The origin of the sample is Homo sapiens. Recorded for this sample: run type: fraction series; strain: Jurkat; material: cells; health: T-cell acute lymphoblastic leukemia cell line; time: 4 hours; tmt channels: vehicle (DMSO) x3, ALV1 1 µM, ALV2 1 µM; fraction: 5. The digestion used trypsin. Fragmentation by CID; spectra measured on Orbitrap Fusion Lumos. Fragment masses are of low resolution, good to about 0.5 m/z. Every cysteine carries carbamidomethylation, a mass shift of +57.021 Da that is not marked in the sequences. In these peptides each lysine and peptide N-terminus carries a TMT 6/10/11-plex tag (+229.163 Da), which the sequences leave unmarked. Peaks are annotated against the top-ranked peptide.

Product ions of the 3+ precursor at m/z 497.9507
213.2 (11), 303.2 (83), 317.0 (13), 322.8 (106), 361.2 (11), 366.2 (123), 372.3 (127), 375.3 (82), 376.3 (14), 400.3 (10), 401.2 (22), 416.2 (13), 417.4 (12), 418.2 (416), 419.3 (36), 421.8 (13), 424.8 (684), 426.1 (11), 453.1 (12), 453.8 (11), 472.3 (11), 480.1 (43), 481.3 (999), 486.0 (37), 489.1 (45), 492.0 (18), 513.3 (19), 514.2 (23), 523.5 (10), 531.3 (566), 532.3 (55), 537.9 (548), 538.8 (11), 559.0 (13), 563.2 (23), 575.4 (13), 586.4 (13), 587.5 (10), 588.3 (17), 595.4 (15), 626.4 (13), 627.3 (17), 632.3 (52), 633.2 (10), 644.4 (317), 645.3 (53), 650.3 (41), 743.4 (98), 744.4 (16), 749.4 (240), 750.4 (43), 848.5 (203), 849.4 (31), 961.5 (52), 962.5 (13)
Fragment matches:
m/z 303.2: y2 +QR
m/z 418.2: y3 +D
m/z 531.3: y4 +L
m/z 644.4: y5 +L
m/z 322.8: y5 2+
m/z 743.4: y6 +V
m/z 372.3: y6 2+
m/z 563.2: b3 +DFA
m/z 650.3: b4 +S
m/z 749.4: b5 +V
m/z 375.3: b5 2+
m/z 848.5: b6 +V
m/z 424.8: b6 2+
m/z 961.5: b7 +L
m/z 481.3: b7 2+
m/z 537.9: b8 2+ +L
m/z 401.2: y3-NH3
m/z 514.2: y4-NH3
m/z 632.3: b4-H2O
m/z 366.2: b5-H2O 2+
m/z 419.3: y3 M+1
m/z 532.3: y4 M+1
m/z 633.2: b4-H2O M+1
m/z 645.3: y5 M+1
m/z 744.4: y6 M+1
m/z 750.4: b5 M+1
m/z 849.4: b6 M+1
m/z 962.5: b7 M+1
Ranked matches:
  DFASVVLLDQR (confidence 0.99)
Error: +0.5 ppm
Bonds covered: 7 of 10
Precursor neutral mass: 1490.830 Da